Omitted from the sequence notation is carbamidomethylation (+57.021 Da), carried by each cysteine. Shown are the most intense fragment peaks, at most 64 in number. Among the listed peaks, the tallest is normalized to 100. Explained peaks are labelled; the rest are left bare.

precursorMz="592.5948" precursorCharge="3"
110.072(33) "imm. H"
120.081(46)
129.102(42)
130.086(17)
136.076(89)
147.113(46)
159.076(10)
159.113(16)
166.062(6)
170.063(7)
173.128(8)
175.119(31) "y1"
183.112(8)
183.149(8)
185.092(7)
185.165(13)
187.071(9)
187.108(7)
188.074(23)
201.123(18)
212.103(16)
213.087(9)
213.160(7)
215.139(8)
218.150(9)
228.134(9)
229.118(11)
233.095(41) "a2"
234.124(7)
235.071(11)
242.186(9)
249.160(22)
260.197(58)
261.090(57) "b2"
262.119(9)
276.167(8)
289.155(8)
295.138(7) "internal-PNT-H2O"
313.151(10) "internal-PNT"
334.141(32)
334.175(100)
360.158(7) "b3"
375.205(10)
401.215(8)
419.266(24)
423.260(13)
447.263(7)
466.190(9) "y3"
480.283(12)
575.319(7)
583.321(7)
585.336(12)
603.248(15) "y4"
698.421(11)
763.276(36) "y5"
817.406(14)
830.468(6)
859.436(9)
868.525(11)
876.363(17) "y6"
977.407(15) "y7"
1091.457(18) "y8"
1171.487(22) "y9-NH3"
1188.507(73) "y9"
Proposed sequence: MEVLDPNTLCHMCR
ID confidence: near certain, 99%
PTMs: only the fixed ones
Monoisotopic mass: 1774.7623 Da
Mass error: +0.2 ppm
Explained intensity: 31%
Bonds covered: 10 of 13
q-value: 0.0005
Measured neutral mass: 1774.763 Da

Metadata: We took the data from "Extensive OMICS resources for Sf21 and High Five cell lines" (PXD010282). The study's record names Spodoptera frugiperda and Trichoplusia ni. The sample: strain: Sf21; material: cells; extract: tryptic peptides, high pH reversed-phase prefractionated; method: MaxQuant Andromeda peak list, HCD FTMS. The protein sample was treated with trypsin for digestion. Fragment peaks have been charge-reduced to 1+ wherever their charge could be determined.